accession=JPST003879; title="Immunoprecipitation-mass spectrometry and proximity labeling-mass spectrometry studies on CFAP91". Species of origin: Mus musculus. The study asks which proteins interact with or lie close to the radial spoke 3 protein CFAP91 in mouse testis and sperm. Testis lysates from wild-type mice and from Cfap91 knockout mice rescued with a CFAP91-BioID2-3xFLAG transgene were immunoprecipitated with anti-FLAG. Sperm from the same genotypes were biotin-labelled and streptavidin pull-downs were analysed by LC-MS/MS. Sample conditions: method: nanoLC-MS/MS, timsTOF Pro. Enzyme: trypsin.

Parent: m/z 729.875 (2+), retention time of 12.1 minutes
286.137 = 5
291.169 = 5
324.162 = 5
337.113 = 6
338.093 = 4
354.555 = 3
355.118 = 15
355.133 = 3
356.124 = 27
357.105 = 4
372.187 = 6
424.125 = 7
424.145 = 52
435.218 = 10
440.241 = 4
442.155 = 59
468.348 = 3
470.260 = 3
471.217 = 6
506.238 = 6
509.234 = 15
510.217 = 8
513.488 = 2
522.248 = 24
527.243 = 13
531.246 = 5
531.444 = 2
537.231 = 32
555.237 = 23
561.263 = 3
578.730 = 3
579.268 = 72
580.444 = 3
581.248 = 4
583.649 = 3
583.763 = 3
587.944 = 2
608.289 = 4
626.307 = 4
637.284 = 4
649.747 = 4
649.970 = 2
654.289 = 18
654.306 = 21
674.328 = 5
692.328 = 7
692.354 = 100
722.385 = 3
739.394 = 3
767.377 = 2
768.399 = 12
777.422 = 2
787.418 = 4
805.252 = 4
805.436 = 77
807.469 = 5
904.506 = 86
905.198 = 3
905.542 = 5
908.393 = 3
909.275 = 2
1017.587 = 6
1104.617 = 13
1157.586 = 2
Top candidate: (-17.03)-QDQSIVLLGSSGSGK
Confidence: 0.99
Other possibilities: none
Modified residues: cyclisation to pyroglutamate on the N-terminus; Elemental formula: C61H103N17O24; Calculated monoisotopic mass: 1457.7362 Da; Protein: Unconventional myosin-XVIIIa (Myo18a, Q9JMH9); Organism: Mus musculus
Ion assignments:
b3-H2O: 337.113
b3-NH3: 338.093
b4-H2O: 424.145
y5: 435.218
b4: 442.155
y6: 522.248
a5: 527.243
b5-H2O: 537.231
b5: 555.237
y7-H2O: 561.263
y7: 579.268
a6: 626.307
b6-NH3: 637.284
b6: 654.306
y8: 692.354
y9: 805.436
y10: 904.506
y11: 1017.587
y12: 1104.617